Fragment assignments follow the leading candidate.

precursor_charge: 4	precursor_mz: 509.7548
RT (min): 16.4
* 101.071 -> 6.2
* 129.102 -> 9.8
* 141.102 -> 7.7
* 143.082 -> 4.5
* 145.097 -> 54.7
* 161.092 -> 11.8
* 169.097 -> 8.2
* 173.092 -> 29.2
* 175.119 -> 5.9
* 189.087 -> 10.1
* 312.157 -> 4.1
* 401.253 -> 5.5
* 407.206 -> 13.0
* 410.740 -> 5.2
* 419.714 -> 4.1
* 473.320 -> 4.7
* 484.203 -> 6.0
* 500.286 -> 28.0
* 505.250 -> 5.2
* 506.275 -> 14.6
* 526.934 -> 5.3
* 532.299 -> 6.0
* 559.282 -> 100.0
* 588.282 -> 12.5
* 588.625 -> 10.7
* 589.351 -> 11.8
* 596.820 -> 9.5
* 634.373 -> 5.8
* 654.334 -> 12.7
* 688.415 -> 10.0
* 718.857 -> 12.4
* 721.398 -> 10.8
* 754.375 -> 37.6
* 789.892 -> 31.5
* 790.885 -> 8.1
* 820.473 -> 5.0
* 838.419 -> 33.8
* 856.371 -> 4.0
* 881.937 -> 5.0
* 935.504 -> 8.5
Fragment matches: 175.119: y1 +R, 407.206: y3 +TM, 506.275: y4 +V, 634.373: y5 +K, 721.398: y6 +S, 820.473: y7 +V, 410.740: y7^2+, 935.504: y8 +D, 532.299: y9^2+ +K, 596.820: y10^2+ +E, 654.334: y11^2+ +D, 718.857: y12^2+ +E, 754.375: y13^2+ +A, 789.892: y14^2+ +A, 526.934: y14^3+, 838.419: y15^2+ +P, 559.282: y15^3+, 881.937: y16^2+ +S, 173.092: b2 +TA, 145.097: a2, 505.250: prec-18^4+, 141.102: internal-PA-28, 143.082: internal-AA, 161.092: internal-TS-28, 169.097: internal-PA, 189.087: internal-TS, 484.203: internal-PAAED
Match: TATSPAAEDEKDVSKVTMR
Estimated probability: 99%
Chemical formula: C83H142N24O33S
Calculated monoisotopic mass: 2034.9892 Da
Precursor mass error: +0.4 ppm
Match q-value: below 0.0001
Source protein: Aminoglycoside phosphotransferase domain-containing protein (Amuc_0030, B2UL88)
Residues: 257-275
Organism: Akkermansia muciniphila

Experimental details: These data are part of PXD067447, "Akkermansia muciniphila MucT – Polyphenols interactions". This sample is of Akkermansia muciniphila ATCC BAA-835 origin. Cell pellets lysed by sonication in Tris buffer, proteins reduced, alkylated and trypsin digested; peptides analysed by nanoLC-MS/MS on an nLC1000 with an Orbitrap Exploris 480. Experimental condition: strain: MucT (ATCC BAA-835); material: cells; medium: basal medium; treatment: vehicle control; time: 21 h. The sample was digested using trypsin. Mass spectrometer Orbitrap Exploris 480, fragmentation HCD.